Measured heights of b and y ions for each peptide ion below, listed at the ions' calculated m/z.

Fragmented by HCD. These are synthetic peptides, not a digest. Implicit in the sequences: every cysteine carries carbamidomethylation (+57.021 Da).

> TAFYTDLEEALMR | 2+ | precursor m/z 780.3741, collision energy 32
173.092	375	b2
175.119	96	y1
306.159	75	y2
320.160	326	b3
419.243	62	y3
431.229	8	y7(2+)
483.224	27	b4
490.281	147	y4
539.266	12	y9(2+)
584.271	17	b5
619.323	216	y5
620.798	7	y10(2+)
699.298	9	b6
748.366	321	y6
812.383	8	b7
861.450	370	y7
976.477	471	y8
1077.525	999	y9
1240.588	606	y10
1387.656	228	y11
1458.693	7	y12

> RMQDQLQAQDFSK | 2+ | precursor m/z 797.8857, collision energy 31
147.113	419	y1
234.145	886	y2
288.149	58	b2
381.213	864	y3
386.692	83	b6(2+)
416.207	113	b3
450.721	85	b7(2+)
486.240	110	b8(2+)
496.240	510	y4
531.234	855	b4
550.269	46	b9(2+)
607.783	132	b10(2+)
624.299	188	y5
659.293	292	b5
681.317	35	b11(2+)
695.336	362	y6
724.833	39	b12(2+)
772.377	515	b6
823.394	128	y7
900.436	778	b7
936.479	77	y8
971.473	433	b8
1064.537	226	y9
1099.531	376	b9
1179.564	35	y10
1214.558	999	b10
1361.627	254	b11
1438.663	16	y12
1448.659	150	b12

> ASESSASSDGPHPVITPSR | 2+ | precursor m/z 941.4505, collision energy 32
159.076	27	b2
175.119	70	y1
288.119	20	b3
359.204	321	y3
375.151	21	b4
460.251	434	y4
530.799	250	y10(2+)
533.220	25	b6
573.336	205	y5
588.312	29	y11(2+)
631.828	29	y12(2+)
672.404	68	y6
675.344	110	y13(2+)
710.863	148	y14(2+)
754.379	70	y15(2+)
769.457	999	y7
797.895	217	y16(2+)
822.311	96	b9
862.416	111	y17(2+)
879.333	19	b10
905.932	95	y18(2+)
906.516	33	y8
1003.568	156	y9
1060.590	661	y10
1113.444	383	b12
1175.617	156	y11
1210.497	19	b13
1262.649	135	y12
1309.566	107	b14
1349.681	262	y13
1420.718	95	y14
1422.650	138	b15
1507.750	32	y15
1523.697	96	b16

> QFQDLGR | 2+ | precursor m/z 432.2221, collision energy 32
175.119	193	y1
232.140	579	y2
276.134	120	b2
294.659	20	y5(2+)
345.224	999	y3
460.251	813	y4
588.310	861	y5
689.325	9	b6
735.378	215	y6